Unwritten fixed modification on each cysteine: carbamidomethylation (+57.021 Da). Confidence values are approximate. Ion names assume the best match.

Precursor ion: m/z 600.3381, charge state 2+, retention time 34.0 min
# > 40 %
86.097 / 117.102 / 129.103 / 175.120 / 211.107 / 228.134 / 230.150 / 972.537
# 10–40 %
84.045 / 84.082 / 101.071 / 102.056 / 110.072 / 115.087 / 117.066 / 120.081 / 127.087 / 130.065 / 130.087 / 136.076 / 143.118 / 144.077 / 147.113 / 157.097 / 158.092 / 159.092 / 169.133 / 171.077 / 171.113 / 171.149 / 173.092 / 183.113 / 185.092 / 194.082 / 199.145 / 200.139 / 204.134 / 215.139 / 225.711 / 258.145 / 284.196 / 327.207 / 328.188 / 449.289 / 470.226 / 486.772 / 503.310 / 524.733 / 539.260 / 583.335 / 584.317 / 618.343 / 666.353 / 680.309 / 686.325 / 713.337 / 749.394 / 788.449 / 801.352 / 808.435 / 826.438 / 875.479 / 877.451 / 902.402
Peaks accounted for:
mz,ion
147.113,y1 +K
503.310,y5
618.343,y6 +D
788.449,y8 +GL
875.479,y9 +S
972.537,y10 +P
486.772,y10^2
228.134,b2 +VQ
129.103,y1-H2O
130.087,y1-NH3
211.107,b2-NH3
200.139,a2
258.145,internal SGL
470.226,internal PSGLD
84.045,Q-NH3 immonium
84.082,K-NH3 immonium
86.097,L/I immonium
101.071,Q immonium
Best match: VQPSGLDTAALK [firm, 99%]
Mods: none | Share of listed intensity explained: 40% | Bond coverage: 6 of 11 | Precursor neutral mass: 1198.662 Da

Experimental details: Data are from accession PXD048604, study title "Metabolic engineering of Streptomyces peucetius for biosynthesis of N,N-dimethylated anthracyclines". Sample origin: Streptomyces peucetius subsp. caesius. Proteins were proteolysed with trypsin. The peptide ions were fragmented by HCD; the mass spectrometer was Q Exactive HF.